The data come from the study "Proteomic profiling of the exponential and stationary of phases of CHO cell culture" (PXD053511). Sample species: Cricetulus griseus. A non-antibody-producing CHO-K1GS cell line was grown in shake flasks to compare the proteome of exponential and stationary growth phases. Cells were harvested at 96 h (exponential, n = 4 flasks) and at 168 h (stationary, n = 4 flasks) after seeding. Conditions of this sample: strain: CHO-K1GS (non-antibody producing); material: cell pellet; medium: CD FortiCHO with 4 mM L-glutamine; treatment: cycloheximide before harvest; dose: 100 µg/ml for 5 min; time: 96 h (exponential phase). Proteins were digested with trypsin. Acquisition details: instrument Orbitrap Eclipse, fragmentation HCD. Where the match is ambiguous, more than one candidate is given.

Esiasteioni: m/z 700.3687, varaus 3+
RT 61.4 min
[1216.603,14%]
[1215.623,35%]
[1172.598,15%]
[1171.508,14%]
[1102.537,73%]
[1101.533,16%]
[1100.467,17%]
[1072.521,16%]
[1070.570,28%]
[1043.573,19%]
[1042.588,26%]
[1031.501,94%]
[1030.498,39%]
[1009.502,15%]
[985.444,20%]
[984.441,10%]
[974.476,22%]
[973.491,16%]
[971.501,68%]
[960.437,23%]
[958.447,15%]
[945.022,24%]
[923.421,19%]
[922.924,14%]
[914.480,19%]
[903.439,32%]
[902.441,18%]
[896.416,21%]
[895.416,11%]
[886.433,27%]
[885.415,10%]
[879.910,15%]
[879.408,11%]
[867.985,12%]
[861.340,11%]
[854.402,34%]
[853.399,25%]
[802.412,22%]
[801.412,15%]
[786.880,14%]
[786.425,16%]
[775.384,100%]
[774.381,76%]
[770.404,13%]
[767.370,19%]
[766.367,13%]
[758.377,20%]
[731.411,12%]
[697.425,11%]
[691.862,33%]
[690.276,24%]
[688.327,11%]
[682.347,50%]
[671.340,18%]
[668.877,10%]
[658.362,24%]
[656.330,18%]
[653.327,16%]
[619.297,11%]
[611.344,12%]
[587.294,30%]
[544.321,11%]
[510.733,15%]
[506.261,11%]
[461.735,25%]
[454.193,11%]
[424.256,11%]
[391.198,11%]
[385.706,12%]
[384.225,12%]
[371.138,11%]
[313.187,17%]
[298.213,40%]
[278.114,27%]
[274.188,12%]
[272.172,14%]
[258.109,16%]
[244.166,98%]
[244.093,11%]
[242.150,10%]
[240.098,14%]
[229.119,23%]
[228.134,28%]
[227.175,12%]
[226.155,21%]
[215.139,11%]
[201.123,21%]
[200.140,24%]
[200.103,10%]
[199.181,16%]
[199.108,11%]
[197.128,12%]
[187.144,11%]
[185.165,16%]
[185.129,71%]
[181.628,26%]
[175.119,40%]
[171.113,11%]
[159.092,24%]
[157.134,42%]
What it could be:
  QEAAASLVTSAVGQQNGNVVR | 90%
Elemental formula: C86H147N29O32
Mass error: +3.6 ppm
Matched intensity: 13%
Residues whose order the peaks leave open: Q1-E2, A3-L7, T9-A11, G17-V19
Assigned peaks:
- 175.12: y1
- 240.10: b2-H2O
- 258.11: b2
- 274.19: y2
- 454.19: b5-NH3
- 544.32: y5
- 653.33: b7-H2O
- 658.36: y6
- 671.34: b7
- 770.40: b8
- 786.43: y7
- 914.48: y8
- 971.50: y9
- 1070.57: y10
Probable co-eluting peptide: AILAGAQPIEEMR, 2+, precursor 699.88. Ions: b2 185.13, b3 298.21, y6 774.38, y7 902.44, y9 1030.50, y10 1101.53